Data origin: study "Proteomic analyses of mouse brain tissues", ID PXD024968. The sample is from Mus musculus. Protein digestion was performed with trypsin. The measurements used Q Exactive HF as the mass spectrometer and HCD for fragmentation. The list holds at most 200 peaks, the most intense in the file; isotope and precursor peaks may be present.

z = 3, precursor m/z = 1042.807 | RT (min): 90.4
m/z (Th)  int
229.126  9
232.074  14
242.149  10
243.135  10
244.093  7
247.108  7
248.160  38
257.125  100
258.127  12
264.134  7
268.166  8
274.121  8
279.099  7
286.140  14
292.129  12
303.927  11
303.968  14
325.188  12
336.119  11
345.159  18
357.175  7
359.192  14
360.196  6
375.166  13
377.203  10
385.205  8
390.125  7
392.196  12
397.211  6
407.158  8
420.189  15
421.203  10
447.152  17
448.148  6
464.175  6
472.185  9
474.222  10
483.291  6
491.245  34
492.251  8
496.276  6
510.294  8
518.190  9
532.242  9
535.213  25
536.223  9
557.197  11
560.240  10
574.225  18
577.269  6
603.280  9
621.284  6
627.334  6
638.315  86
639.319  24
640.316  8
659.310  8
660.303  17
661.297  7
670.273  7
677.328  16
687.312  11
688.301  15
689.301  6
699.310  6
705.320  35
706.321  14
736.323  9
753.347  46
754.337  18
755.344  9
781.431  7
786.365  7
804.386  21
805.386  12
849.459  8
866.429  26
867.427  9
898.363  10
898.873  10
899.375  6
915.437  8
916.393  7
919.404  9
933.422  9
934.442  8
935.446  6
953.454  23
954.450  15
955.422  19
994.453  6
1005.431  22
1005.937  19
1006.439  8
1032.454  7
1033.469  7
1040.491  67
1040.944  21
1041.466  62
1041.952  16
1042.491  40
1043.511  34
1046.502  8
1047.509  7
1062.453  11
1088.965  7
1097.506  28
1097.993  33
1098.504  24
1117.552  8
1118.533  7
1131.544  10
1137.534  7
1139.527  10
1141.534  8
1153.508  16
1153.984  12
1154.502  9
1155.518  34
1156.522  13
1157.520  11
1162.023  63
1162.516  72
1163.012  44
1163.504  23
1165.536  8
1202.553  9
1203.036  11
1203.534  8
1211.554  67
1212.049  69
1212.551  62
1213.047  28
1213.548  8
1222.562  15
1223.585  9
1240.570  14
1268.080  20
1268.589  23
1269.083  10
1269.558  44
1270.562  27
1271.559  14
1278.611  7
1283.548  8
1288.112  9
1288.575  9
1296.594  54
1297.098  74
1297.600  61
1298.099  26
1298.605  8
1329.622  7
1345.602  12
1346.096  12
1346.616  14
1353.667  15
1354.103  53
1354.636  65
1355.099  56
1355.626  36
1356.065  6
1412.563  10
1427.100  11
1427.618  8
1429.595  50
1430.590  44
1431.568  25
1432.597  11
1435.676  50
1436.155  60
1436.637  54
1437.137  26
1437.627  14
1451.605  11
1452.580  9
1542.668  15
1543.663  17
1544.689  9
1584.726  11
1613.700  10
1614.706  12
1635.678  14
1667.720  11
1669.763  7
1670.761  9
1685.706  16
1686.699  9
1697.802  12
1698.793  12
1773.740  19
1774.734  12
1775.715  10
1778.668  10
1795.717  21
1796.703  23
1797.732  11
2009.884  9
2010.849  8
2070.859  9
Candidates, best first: unassigned